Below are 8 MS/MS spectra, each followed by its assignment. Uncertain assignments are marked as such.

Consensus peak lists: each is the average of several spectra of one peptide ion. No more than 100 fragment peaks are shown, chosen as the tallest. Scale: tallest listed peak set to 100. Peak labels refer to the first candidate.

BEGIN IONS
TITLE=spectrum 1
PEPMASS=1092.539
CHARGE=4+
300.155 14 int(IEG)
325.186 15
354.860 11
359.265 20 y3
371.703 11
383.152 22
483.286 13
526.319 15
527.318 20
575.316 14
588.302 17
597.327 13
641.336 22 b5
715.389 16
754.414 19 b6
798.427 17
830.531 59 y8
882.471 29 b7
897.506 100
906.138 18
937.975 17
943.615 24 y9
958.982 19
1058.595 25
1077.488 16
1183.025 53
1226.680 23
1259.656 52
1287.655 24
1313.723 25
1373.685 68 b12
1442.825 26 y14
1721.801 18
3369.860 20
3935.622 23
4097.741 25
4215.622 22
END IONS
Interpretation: IYQHVLQAEGFSPSDTVFFDDN(+0.98)ADNIEGANQLGITSILVK (prob. 0.30); else IYQHVLQAEGFSPSDTVFFDDNADN(+0.98)IEGANQLGITSILVK (prob. 0.25)
The fragments leave the site open.

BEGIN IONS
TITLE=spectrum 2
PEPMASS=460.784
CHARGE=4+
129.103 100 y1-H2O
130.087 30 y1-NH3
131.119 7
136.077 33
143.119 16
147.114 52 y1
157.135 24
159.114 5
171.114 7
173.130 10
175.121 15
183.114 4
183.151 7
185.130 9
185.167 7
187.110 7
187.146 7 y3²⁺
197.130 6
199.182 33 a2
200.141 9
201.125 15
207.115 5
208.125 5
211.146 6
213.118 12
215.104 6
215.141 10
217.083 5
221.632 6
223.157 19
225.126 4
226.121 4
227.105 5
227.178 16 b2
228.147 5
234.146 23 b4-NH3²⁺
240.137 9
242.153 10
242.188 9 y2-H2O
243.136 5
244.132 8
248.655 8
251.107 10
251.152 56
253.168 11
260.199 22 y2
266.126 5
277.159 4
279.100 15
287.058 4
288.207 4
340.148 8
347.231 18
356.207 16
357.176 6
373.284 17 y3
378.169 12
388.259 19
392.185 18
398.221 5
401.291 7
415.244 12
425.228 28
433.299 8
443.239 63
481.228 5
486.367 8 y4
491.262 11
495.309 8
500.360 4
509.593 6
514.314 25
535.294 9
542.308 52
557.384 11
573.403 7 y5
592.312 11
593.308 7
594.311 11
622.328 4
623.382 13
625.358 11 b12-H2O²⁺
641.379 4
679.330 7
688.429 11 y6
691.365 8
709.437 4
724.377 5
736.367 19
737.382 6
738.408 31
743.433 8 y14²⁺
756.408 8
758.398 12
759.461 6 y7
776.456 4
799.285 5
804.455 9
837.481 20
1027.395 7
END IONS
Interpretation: ILKEGIEKGIAN(+0.98)SILIK (prob. 0.99)
PTMs: deamidation on N12 | Source protein: Enolase (eno, P0A6P9) | Residues the ladder does not order: E4-I10

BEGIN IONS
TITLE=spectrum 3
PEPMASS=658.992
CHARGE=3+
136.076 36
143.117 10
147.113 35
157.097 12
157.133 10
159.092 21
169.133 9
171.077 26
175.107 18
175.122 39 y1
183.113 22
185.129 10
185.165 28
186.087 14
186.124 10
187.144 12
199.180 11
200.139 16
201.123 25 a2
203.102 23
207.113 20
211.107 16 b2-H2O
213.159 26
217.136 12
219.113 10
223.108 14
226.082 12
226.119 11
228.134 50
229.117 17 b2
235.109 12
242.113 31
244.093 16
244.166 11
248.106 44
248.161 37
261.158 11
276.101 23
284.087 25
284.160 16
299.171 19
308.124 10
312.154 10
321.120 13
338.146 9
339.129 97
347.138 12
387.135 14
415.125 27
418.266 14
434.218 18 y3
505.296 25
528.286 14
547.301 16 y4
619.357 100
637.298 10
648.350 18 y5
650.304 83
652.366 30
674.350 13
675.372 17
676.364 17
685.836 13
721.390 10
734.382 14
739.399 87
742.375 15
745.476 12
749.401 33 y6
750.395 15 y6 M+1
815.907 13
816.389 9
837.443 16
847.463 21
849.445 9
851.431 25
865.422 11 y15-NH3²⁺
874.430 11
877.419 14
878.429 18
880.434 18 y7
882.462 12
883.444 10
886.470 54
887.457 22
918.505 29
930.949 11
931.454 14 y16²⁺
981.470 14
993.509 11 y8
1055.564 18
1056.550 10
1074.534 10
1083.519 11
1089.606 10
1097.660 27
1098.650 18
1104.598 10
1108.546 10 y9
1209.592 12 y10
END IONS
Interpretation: IN(+0.98)ALTDHTDLMTTLMQR (prob. 0.90)
PTMs: deamidation on N2 | Source protein: Inner membrane protein YejM (yejM, P0AD27) | Residues the ladder does not order: A3-H7, M15-Q16

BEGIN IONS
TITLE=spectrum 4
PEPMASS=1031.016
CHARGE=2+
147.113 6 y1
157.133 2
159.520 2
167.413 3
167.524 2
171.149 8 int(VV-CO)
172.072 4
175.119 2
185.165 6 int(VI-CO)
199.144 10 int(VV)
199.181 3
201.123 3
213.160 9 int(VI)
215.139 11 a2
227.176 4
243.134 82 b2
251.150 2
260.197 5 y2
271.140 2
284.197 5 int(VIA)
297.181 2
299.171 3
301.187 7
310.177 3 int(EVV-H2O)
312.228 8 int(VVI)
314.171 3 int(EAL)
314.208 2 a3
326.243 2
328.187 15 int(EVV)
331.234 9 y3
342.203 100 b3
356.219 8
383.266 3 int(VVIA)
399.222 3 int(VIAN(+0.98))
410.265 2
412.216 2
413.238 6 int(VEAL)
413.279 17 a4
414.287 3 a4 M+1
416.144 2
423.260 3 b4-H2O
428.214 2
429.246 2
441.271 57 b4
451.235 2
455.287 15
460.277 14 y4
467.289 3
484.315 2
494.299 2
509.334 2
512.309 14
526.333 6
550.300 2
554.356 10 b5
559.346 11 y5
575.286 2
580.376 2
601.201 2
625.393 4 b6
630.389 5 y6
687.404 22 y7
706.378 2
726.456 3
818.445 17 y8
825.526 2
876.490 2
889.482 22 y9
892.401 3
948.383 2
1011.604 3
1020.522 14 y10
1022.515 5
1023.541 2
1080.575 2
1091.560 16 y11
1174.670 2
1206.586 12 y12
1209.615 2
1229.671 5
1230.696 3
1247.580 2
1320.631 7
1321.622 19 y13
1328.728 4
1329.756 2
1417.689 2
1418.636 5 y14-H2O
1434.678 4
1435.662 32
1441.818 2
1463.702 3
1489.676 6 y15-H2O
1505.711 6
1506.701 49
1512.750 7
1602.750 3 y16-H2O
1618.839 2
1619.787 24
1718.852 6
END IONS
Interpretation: IEVVIAN(+0.98)N(+0.98)DAMAMGAVEALK (prob. 0.99)
PTMs: deamidation on N7 and deamidation on N8 | Source protein: D-galactose/methyl-galactoside binding periplasmic protein MglB (mglB, P0AEE5) | Residues the ladder does not order: I1-E2

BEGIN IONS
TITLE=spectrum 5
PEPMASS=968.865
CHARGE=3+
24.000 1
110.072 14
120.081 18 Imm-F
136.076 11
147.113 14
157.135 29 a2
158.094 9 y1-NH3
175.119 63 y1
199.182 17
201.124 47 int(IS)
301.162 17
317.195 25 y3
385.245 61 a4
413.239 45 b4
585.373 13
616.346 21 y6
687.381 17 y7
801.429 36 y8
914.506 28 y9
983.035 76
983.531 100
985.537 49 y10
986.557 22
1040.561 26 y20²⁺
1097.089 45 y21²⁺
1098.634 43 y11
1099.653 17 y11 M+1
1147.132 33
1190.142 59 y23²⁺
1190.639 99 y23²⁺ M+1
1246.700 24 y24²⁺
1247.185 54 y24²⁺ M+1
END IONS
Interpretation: IADIISVIDGIAFQTNILALNAAVEAAR + a sodium ion in place of a proton (+21.982 Da) (site open) (prob. 0.90)

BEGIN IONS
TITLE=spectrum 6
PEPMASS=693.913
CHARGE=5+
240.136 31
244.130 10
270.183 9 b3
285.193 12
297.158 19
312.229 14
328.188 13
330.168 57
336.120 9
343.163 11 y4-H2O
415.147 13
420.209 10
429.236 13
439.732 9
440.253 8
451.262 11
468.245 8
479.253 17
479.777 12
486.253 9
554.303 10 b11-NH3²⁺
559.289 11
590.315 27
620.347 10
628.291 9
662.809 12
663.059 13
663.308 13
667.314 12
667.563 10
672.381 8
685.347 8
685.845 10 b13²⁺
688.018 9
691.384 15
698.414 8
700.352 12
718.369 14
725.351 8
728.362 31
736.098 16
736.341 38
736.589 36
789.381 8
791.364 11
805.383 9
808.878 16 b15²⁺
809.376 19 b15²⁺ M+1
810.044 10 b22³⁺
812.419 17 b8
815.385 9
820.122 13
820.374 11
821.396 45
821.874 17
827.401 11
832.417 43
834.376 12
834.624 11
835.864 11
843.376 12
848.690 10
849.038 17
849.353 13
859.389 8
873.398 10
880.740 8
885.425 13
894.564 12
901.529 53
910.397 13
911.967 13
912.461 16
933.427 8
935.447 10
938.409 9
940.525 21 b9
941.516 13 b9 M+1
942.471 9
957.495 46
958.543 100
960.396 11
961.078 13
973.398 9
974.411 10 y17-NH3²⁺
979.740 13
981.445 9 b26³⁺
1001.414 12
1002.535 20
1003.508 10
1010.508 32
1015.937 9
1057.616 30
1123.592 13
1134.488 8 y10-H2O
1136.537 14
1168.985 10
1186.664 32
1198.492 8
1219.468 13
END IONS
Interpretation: IVGKPDSDKPSMDMDQHFN(+0.98)GINHTFEYGDGI (prob. 0.80); else IVGKPDSDKPSMDMDQHFNGIN(+0.98)HTFEYGDGI (prob. 0.05)
The fragments leave the site open.
Source protein: Serine acetyltransferase (cysE, P0A9D4)

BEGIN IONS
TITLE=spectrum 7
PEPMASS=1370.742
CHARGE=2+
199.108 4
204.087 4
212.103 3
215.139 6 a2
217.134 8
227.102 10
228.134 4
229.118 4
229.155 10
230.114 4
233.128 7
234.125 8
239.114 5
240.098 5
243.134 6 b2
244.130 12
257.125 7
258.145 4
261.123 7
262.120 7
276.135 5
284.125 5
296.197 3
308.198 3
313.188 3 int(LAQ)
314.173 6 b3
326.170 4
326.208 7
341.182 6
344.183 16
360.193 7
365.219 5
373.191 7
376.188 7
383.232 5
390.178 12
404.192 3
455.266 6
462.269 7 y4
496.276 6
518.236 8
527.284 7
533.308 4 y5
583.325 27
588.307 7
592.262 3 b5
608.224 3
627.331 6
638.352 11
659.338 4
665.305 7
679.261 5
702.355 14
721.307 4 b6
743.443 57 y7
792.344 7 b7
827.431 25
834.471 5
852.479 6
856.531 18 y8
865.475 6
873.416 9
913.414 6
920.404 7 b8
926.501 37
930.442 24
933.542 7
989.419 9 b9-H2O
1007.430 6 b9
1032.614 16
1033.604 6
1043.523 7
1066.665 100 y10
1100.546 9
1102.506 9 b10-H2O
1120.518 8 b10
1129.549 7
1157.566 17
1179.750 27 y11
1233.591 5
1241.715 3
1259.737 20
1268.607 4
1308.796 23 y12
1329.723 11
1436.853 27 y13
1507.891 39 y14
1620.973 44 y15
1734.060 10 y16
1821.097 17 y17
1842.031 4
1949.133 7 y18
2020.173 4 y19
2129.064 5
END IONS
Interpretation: IEAYDEAQSILAQELPILPLASSLR (prob. 0.99)
PTMs: none | Source protein: Probable ABC transporter periplasmic-binding protein SapA (sapA, Q47622) | Residues the ladder does not order: I1-E2, Y4-D5, P16-I17, P19-L20, S22-R25

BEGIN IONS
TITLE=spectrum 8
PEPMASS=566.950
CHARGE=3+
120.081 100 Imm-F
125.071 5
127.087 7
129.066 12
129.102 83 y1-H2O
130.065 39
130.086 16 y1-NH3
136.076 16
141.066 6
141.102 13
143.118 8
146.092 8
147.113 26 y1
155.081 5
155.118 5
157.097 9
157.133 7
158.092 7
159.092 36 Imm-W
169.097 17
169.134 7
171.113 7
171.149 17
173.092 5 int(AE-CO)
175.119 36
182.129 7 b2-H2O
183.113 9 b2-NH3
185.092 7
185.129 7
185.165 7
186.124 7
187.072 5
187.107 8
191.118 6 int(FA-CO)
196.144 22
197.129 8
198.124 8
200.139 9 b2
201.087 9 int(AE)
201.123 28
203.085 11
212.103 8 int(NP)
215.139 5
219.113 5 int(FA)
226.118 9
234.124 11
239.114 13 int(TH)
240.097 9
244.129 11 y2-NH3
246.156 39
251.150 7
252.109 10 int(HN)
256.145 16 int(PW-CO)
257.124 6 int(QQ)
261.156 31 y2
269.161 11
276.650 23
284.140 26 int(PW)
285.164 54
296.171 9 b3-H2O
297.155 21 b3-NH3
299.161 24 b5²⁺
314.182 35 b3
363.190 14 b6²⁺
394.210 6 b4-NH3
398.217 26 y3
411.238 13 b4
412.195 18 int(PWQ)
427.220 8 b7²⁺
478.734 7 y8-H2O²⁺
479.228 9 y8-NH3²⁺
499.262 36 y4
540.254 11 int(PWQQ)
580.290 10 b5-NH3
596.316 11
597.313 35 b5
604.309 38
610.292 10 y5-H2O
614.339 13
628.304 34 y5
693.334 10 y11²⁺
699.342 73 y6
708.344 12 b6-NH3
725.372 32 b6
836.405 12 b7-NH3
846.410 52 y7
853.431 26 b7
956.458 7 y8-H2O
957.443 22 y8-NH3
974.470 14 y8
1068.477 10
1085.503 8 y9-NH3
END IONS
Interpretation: KANPWQQFAETHNK (prob. 0.99)
PTMs: none | Source protein: Small ribosomal subunit protein bS1 (rpsA, P0AG67) | Residues the ladder does not order: K1-A2

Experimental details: The sample was obtained from Escherichia coli. MS/MS fragmentation: HCD.